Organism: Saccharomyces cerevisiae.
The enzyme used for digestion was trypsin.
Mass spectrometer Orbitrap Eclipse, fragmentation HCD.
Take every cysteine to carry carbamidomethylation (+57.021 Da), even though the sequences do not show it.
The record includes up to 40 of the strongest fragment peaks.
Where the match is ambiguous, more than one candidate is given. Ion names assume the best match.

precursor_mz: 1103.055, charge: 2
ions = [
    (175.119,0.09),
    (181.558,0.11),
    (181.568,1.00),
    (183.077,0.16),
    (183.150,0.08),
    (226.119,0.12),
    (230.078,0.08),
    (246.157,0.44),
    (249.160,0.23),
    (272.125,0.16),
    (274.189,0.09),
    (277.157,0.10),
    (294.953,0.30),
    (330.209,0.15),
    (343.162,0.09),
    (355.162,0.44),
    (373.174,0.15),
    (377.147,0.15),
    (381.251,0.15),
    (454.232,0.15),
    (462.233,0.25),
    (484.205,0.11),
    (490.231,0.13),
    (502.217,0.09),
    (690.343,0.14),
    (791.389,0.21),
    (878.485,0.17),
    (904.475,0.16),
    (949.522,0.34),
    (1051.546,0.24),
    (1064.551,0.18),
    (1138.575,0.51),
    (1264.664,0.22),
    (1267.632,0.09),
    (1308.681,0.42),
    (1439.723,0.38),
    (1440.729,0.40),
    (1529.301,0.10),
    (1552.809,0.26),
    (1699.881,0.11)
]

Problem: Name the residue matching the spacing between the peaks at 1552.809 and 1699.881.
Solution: Peak-to-peak difference 147.072; matches phenylalanine (F), residue mass 147.068.

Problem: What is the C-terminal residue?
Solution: Arginine, symbol R.

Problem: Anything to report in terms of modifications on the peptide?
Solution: Yes, list acetylation on K8.

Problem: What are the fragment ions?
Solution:
ion	m/z
y10	1138.575
y2	246.157
y11	1308.681
y12 M+1	1440.729
y12	1439.723
y13	1552.809
y4	462.233
y9	1051.546
a2	249.160
y7	791.389
y8	904.475
NDF internal	377.147
y6	690.343
LNDF internal	490.231
y14	1699.881
b2	277.157
LND internal	343.162
y1	175.119
ND internal	230.078

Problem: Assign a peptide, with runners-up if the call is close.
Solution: YLNDFLMK(ac)SFLTLDTDAR (almost certain)

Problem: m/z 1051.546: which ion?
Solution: You are looking at y9 at m/z 1051.546, which corresponds to the last 9 residues (FLTLDTDAR), charge 1+.

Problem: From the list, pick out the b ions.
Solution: b2.